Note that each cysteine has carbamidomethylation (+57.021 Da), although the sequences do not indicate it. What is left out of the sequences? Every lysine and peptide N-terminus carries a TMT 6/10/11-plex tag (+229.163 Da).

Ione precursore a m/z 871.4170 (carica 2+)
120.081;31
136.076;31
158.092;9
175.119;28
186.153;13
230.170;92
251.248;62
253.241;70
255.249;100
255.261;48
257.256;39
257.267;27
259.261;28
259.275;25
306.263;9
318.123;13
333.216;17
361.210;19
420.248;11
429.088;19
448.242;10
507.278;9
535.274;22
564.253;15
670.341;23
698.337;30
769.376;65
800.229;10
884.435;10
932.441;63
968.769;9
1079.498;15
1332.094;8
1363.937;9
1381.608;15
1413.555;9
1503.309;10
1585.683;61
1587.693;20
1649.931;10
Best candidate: MSSYAYFVQTCR [almost certain, 99%]
Share of listed intensity explained: 46%
Bond coverage: 9 of 11
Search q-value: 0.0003
Observed mass: 1740.819 Da
Order not shown by the fragments: Q9-C11
Annotation:
  120.081 immonium F
  136.076 immonium Y
  158.092 y1-NH3
  175.119 y1
  230.170 tag ion
  318.123 y2-NH3
  333.216 a1
  361.210 b1
  420.248 a2
  448.242 b2
  507.278 a3
  535.274 b3
  564.253 y4
  670.341 a4
  698.337 b4
  769.376 b5
  932.441 b6
  1079.498 b7
  1381.608 y11

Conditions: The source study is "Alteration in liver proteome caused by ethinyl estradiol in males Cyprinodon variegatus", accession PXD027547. The biological source of the sample is Cyprinodon variegatus. Digest: trypsin. Instrument used: LTQ Orbitrap Elite.